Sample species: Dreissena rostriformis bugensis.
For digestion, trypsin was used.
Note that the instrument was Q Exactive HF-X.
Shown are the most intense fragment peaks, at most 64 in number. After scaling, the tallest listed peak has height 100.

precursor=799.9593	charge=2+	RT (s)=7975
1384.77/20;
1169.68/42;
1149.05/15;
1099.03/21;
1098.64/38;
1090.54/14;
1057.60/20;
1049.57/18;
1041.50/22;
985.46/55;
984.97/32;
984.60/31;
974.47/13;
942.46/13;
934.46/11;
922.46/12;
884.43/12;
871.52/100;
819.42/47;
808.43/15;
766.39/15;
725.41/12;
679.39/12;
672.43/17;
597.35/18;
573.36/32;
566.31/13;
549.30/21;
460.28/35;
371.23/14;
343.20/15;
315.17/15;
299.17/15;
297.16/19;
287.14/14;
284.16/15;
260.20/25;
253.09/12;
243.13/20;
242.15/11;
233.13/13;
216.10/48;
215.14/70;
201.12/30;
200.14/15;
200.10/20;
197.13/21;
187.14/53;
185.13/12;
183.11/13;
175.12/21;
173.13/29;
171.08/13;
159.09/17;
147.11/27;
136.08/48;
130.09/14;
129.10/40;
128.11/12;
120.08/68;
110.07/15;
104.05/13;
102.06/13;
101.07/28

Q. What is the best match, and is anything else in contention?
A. LTSQANIAQVLAELK, 0.99

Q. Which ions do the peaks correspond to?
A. 101.07: immonium Q; 102.06: immonium E; 129.10: y(1)-H2O; 130.09: y(1)-NH3; 147.11: y(1); 187.14: a(2); 197.13: b(2)-H2O; 215.14: b(2); 260.20: y(2); 284.16: b(3)-H2O; 287.14: int SQA; 299.17: int ANI; 371.23: y(3)-H2O; 460.28: y(4); 573.36: y(5); 672.43: y(6); 871.52: y(8); 984.60: y(9); 1169.68: y(11); 1384.77: y(13)